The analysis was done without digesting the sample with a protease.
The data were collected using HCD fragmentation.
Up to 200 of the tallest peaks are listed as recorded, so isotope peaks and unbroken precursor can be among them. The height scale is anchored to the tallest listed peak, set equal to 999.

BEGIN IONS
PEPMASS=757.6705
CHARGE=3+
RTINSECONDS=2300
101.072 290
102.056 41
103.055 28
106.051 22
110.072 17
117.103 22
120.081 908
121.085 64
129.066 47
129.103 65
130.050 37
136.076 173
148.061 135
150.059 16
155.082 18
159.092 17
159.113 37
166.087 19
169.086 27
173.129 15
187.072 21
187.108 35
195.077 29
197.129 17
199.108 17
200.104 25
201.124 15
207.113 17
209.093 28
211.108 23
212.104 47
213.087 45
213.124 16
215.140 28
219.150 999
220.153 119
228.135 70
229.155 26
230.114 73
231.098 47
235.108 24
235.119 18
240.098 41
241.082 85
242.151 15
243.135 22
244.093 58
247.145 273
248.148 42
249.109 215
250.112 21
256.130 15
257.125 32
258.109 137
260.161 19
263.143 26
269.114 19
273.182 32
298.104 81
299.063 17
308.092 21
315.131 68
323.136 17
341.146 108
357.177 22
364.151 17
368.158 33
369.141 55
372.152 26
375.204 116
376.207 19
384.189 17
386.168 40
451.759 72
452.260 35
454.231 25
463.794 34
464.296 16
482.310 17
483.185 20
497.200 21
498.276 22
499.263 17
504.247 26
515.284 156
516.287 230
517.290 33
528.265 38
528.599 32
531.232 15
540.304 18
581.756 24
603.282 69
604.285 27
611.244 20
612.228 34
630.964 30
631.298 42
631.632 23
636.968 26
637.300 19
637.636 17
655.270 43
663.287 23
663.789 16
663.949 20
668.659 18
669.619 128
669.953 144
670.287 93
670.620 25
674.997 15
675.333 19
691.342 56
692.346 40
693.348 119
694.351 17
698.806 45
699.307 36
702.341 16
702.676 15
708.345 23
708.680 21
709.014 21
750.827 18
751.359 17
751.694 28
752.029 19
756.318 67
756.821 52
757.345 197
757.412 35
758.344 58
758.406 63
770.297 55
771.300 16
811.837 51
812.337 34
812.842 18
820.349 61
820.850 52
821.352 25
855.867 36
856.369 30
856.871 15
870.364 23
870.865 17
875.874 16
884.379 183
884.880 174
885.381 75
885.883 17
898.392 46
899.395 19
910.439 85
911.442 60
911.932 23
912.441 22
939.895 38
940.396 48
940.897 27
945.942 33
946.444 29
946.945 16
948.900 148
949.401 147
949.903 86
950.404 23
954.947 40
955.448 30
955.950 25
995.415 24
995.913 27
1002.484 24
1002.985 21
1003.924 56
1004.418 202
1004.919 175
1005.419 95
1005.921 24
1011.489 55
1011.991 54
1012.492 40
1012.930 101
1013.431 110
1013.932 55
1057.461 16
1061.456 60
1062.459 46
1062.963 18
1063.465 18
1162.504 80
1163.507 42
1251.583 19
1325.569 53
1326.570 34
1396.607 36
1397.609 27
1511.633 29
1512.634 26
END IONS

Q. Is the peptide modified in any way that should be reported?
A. No, none to report.

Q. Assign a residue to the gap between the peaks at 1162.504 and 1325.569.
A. Measured gap 163.065 versus residue mass 163.063: a match to tyrosine (Y).

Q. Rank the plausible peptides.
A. FVQEGAQDAYTYKDRDDYS
Confidence: 0.99
Alternatives: n/a

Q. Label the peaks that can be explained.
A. 101.072 = immonium Q | 102.056 = immonium E | 106.051 = y1+ | 120.081 = immonium F | 121.085 = immonium F 13C | 129.066 = internal-GA | 136.076 = immonium Y | 187.072 = internal-EG | 200.104 = internal-AQ | 207.113 = internal-AY-CO | 219.150 = a2+ | 220.153 = a2+ 13C | 228.135 = internal-VQ | 230.114 = internal-QE-CO | 235.108 = internal-AY | 240.098 = internal-QE-H2O | 244.093 = internal-QD | 247.145 = b2+ | 248.148 = b2+ 13C | 257.125 = internal-GAQ | 258.109 = internal-QE | 269.114 = y2+ | 315.131 = internal-QEG | 357.177 = internal-VQE | 372.152 = internal-GAQD | 375.204 = b3+ | 376.207 = b3+ 13C | 386.168 = internal-QEGA | 504.247 = b4+ | 531.232 = y8++ | 581.756 = y9++ | 655.270 = y5+ | 663.287 = y10++ | 663.789 = y10++ 13C | 698.806 = y11++ | 699.307 = y11++ 13C | 751.359 = b13++ | 770.297 = y6+ | 771.300 = y6+ 13C | 811.837 = y13-NH3++ | 812.337 = y13-NH3++ 13C | 812.842 = y13-NH3++ 13C2 | 820.349 = y13++ | 820.850 = y13++ 13C | 821.352 = y13++ 13C2 | 855.867 = y14++ | 856.369 = y14++ 13C | 856.871 = y14++ 13C2 | 884.379 = y15++ | 884.880 = y15++ 13C | 885.381 = y15++ 13C2 | 885.883 = y15++ 13C3 | 898.392 = y7+ | 899.395 = y7+ 13C | 939.895 = y16-H2O++ | 940.396 = y16-H2O++ 13C | 940.897 = y16-H2O++ 13C2 | 948.900 = y16++ | 949.401 = y16++ 13C | 949.903 = y16++ 13C2 | 950.404 = y16++ 13C3 | 1003.924 = y17-H2O++ | 1004.418 = y17-NH3++ | 1004.919 = y17-NH3++ 13C | 1005.419 = y17-NH3++ 13C2 | 1005.921 = y17-NH3++ 13C3 | 1012.930 = y17++ | 1013.431 = y17++ 13C | 1013.932 = y17++ 13C2 | 1061.456 = y8+ | 1062.459 = y8+ 13C | 1063.465 = y8+ 13C2 | 1162.504 = y9+ | 1163.507 = y9+ 13C | 1325.569 = y10+ | 1326.570 = y10+ 13C | 1396.607 = y11+ | 1397.609 = y11+ 13C | 1511.633 = y12+ | 1512.634 = y12+ 13C